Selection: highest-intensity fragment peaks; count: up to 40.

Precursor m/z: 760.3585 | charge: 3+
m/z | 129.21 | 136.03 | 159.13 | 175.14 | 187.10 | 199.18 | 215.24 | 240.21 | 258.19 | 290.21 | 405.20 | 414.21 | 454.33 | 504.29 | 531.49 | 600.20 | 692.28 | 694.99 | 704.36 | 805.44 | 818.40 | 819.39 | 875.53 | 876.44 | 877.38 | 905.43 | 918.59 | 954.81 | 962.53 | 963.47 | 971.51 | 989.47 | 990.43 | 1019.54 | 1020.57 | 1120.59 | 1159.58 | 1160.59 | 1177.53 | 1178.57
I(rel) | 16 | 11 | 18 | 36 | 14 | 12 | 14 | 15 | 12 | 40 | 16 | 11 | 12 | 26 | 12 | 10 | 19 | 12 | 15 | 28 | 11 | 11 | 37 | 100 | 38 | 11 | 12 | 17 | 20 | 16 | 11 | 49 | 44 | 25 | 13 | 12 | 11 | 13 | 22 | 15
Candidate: M(ox)EHYDLAIIGTGSGNSIVDDR
Posterior probability: 99%
Also possible: n/a
PTMs: oxidation on M1
Theoretical neutral mass: 2278.0536 Da
Mass error: +0.0 ppm
Explained intensity: 71%
Backbone bonds with an ion: 16 of 20
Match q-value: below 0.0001
Order taken from the database: M1-H3, Y4-D5, S16-I17
Explained peaks:
ion	m/z
Y immonium	136.03
y1	175.14
y2	290.21
y3	405.20
b3	414.21
y4	504.29
b5	692.28
y6	704.36
b6	805.44
y7	818.40
y8	875.53
b7	876.44
b7 isotope	877.38
y9	962.53
y9 isotope	963.47
b8-H2O	971.51
b8	989.47
y10	1019.54
y10 isotope	1020.57
y11	1120.59
b10	1159.58
y12-NH3	1160.59
y12	1177.53
y12 isotope	1178.57

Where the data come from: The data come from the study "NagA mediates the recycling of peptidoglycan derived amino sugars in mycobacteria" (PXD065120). The sample originates from Mycolicibacterium smegmatis. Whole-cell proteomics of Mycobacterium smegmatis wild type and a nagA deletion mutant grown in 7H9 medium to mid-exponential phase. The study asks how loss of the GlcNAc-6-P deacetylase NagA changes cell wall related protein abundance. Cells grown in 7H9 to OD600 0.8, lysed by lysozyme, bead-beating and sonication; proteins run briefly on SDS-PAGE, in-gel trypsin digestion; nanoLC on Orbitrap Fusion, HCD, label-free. The sample: material: whole cells; medium: Middlebrook 7H9; time: mid-exponential phase (OD600 0.8); genotype: wild type. The peptides come from proteins digested with trypsin. Spectra from Orbitrap Fusion. Low-resolution MS/MS; allow 0.5 m/z on fragment masses.